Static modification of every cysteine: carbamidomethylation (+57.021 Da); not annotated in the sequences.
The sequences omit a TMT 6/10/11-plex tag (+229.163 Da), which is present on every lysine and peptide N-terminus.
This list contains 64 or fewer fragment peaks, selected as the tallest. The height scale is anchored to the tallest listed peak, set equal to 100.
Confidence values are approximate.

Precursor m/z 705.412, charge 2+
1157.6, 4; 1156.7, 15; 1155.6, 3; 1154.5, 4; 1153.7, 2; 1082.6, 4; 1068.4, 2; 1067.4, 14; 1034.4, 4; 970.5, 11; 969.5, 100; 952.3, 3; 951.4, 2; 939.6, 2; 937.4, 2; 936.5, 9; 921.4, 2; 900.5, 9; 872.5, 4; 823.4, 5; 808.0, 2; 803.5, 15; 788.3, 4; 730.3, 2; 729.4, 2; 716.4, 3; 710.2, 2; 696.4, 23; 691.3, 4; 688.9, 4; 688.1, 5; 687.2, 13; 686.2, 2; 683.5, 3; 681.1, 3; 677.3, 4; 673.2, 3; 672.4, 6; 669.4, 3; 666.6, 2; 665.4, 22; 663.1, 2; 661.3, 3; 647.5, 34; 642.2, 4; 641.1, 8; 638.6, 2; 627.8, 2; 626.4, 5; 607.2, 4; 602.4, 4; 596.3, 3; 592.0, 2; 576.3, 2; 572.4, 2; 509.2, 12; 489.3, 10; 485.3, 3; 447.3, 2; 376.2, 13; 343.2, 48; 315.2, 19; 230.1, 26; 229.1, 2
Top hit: LPS(ph)SNLLK, 0.95
Backbone bonds with an ion: 7 of 7
Source protein: Starch-binding domain-containing protein 1 (STBD1, O95210)
Location: 173-180
Taxon: Homo sapiens
Stretches of unproven order: none
Fragment matches:
mz,ion
315.2,a1
343.2,b1
376.2,y1
485.3,y7-H3PO4^2
489.3,y2
509.2,b3-H3PO4
596.3,b4-H3PO4
602.4,y3
607.2,b3
696.4,p-H2O^2
710.2,b5-H3PO4
716.4,y4
803.5,y5
823.4,b6-H3PO4
872.5,y6-H3PO4
921.4,b6
936.5,b7-H3PO4
937.4,b7-H3PO4 iso1
969.5,y7-H3PO4
970.5,y6
1034.4,b7
1067.4,y7
1068.4,y7 iso1

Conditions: In terms of species, the sample is from Homo sapiens. Conditions of this sample: material: liver biopsy; clinical group: chronic hepatitis C virus infection; treatment: before and after direct-acting antiviral therapy mixed in TMT plex. Data acquired on Orbitrap Fusion. Expect fragment mass errors of up to 0.5 m/z.